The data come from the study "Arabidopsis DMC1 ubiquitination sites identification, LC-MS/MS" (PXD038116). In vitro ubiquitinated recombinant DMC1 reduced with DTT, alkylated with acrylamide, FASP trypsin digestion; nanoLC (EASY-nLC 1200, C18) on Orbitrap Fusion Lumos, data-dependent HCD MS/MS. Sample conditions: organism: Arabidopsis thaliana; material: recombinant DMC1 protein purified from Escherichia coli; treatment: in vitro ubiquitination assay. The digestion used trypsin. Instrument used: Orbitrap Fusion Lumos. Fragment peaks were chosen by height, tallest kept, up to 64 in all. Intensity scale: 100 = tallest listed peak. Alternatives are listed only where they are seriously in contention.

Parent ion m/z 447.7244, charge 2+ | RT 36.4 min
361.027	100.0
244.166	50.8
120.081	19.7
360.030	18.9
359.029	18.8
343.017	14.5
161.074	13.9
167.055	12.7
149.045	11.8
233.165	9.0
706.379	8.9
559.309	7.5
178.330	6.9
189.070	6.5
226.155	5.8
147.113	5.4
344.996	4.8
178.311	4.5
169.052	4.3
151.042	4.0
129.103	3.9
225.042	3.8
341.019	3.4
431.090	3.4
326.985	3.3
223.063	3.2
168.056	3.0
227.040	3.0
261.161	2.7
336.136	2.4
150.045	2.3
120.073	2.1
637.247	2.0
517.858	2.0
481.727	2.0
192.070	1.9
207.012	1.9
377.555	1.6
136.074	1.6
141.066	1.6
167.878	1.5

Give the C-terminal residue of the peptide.
K, that is, lysine.

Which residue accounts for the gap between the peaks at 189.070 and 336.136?
The distance between the peaks is 147.066, which fits the residue mass of phenylalanine (F), 147.068.

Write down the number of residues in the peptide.
Residue count: 8.

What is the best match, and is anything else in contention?
GMFISDPK
Estimated confidence: probable, 95%

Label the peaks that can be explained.
imm(F) 120.081, y1-H2O 129.103, y1 147.113, a2 161.074, b2 189.070, y2-H2O 226.155, y2 244.166, b3 336.136, y5 559.309, y6 706.379

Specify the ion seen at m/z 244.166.
The peak at m/z 244.166 comes from y2, that is, the last 2 residues (PK), charge 1+.

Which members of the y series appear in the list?
y1, y2, y5 and y6.

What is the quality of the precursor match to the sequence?
The deviation from the calculated m/z of 447.7231 is +2.9 ppm.